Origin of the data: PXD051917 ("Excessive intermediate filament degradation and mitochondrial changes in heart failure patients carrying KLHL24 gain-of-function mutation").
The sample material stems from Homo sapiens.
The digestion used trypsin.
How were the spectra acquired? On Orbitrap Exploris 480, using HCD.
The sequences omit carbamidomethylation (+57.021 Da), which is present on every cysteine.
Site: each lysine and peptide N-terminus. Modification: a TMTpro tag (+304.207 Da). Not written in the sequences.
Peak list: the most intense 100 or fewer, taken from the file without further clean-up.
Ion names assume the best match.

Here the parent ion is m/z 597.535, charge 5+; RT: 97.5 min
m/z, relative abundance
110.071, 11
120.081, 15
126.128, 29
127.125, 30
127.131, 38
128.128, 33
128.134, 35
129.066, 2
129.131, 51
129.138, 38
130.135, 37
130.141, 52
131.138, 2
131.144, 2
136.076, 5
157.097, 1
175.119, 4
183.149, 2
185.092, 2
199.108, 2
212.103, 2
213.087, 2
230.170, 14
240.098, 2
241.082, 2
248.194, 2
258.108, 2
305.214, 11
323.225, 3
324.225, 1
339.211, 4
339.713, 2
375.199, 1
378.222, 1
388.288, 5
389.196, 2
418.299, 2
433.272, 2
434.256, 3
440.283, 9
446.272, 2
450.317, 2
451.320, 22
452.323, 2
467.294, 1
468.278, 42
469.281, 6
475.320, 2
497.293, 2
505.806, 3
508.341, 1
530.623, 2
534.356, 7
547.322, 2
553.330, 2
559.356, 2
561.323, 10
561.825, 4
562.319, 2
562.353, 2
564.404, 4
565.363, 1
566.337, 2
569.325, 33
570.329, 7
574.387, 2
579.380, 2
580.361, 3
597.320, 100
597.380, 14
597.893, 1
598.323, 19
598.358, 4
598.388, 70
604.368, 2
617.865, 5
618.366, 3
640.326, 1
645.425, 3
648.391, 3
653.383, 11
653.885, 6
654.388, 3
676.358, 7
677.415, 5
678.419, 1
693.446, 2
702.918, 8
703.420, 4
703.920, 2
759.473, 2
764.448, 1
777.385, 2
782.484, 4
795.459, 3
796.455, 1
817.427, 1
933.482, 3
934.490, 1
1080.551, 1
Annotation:
110.07 H immonium
120.08 F immonium
126.13 tag reporter
127.13 tag reporter
127.13 tag reporter
128.13 tag reporter
128.13 tag reporter
129.13 tag reporter
129.14 tag reporter
130.14 tag reporter
130.14 tag reporter
131.14 tag reporter
131.14 tag reporter
305.21 tag ion
339.21 y3^2
339.71 y3^2 iso1
433.27 b1
451.32 y1
452.32 y1 iso1
497.29 b6^2
561.32 b7^2
561.83 b7^2 iso1
562.35 y2-H2O
580.36 y2
617.87 b8^2
618.37 b8^2 iso1
645.43 b3
653.38 b9^2
653.89 b9^2 iso1
654.39 b9^2 iso2
677.42 y3
678.42 y3 iso1
702.92 b10^2
703.42 b10^2 iso1
703.92 b10^2 iso2
764.45 y4
782.48 b4
What it could be:
* QVIHPNQIAVVQEQFSPSPEK (confidence 99%)
Monoisotopic mass: 2982.6424 Da | Bonds covered: 12 of 20 | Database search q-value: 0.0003 | From protein: Citramalyl-CoA lyase, mitochondrial (CLYBL, Q8N0X4) | Protein positions: 270-290 | Order not shown by the fragments: V2-I3, P5-N6, V11-P17
Apparently also in the isolation window: EAGNINQSLLTLGR/3 at m/z 597.34, with y1 175.12, y4 446.27, y5 559.36, b3 562.32, b4 676.36, y7 759.47